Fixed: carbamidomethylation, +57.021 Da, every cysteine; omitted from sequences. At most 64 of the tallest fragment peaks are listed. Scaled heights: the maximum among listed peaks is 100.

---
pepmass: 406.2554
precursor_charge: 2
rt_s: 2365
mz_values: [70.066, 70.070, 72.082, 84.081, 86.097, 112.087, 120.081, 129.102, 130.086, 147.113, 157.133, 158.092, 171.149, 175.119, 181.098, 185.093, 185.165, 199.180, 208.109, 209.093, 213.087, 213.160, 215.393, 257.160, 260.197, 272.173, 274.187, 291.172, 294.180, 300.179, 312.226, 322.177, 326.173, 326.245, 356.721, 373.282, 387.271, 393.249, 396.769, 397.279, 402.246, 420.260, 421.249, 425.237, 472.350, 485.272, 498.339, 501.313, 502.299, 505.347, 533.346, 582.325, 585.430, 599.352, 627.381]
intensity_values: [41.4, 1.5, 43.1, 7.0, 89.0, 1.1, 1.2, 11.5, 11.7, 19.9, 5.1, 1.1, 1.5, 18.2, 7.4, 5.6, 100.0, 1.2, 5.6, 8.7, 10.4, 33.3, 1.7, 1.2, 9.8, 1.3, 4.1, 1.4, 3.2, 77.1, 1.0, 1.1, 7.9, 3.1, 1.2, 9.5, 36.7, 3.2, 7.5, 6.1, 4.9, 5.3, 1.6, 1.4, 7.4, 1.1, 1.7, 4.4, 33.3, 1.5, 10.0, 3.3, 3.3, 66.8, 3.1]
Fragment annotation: immonium P = 70.066, immonium V = 72.082, immonium L/I = 86.097, immonium R-17 = 112.087, y1-17 = 158.092, y1 = 175.119, internal PD-28 = 185.093, a2 = 185.165, internal PD = 213.087, b2 = 213.160, y2-17 = 257.160, y2 = 274.187, y5-18^2 = 291.172, y5^2 = 300.179, internal LPD = 326.173, y6^2 = 356.721, y3 = 387.271, b4 = 425.237, y4-17 = 485.272, y4 = 502.299, y5-17 = 582.325, y5 = 599.352
Peptide: VLPDLVR
Estimated confidence: 65%
Other candidates: VIPDLVR (35%)
The sequence fits with Ile and with Leu.
Observed mass: 810.496 Da

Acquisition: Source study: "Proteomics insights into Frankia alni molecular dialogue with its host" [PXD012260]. The analysed material came from Frankia alni ACN14a. Sample details: strain: ACN14a. Peptides were produced with trypsin as the protease. MS used: Q Exactive.